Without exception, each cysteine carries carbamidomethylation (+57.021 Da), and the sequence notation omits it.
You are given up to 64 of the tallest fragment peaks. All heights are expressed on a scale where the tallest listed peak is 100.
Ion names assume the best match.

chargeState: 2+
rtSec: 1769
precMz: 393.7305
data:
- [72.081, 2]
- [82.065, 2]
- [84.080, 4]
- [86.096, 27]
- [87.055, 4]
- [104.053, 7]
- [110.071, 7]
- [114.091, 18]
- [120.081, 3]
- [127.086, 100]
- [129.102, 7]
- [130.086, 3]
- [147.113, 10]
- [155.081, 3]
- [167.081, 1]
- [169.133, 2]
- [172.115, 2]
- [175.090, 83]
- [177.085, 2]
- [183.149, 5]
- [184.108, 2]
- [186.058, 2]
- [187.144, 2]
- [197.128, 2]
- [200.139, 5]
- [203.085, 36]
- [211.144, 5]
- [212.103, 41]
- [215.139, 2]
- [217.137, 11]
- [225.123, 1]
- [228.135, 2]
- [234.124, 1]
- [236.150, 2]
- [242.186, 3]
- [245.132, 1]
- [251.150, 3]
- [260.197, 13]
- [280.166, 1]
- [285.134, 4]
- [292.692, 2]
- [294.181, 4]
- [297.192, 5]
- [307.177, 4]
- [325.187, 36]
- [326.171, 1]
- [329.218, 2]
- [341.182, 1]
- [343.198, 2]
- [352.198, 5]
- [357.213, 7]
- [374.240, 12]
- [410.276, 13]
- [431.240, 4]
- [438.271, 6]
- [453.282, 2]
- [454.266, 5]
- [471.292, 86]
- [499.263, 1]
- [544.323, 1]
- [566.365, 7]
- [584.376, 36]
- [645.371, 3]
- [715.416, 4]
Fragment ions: [(84.080, "K-NH3 immonium"), (86.096, "L/I immonium"), (87.055, "N immonium"), (104.053, "M immonium"), (129.102, "y1-H2O"), (130.086, "y1-NH3"), (147.113, "y1"), (175.090, "a2"), (183.149, "internal-LP-CO"), (184.108, "internal-PN-CO"), (200.139, "internal-NI-CO"), (203.085, "b2"), (211.144, "internal-LP"), (212.103, "internal-PN"), (217.137, "internal-ML-CO"), (228.135, "internal-NI"), (236.150, "y4++"), (242.186, "y2-H2O"), (245.132, "internal-ML"), (260.197, "y2"), (292.692, "y5++"), (325.187, "internal-LPN"), (357.213, "y3-NH3"), (374.240, "y3"), (438.271, "internal-LPNI"), (453.282, "y4-H2O"), (454.266, "y4-NH3"), (471.292, "y4"), (584.376, "y5"), (715.416, "y6")]
Proposed sequence: AMLPNIK
Confidence in the match: very strong
Runners-up: nothing close
Modified residues: none
Molecular formula: C35H63N9O9S
Precursor error: -0.6 ppm
Matched intensity: 69%
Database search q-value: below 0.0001

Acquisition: The sample is from Prevotella intermedia ATCC 25611 = DSM 20706. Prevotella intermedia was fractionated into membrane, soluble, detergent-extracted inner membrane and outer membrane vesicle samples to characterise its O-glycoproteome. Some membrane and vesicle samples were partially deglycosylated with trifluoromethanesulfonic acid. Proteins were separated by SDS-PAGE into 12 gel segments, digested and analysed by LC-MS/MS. The sample: strain: ATCC 25611. Peptides were produced with trypsin as the protease. Data acquired on Orbitrap Fusion Lumos.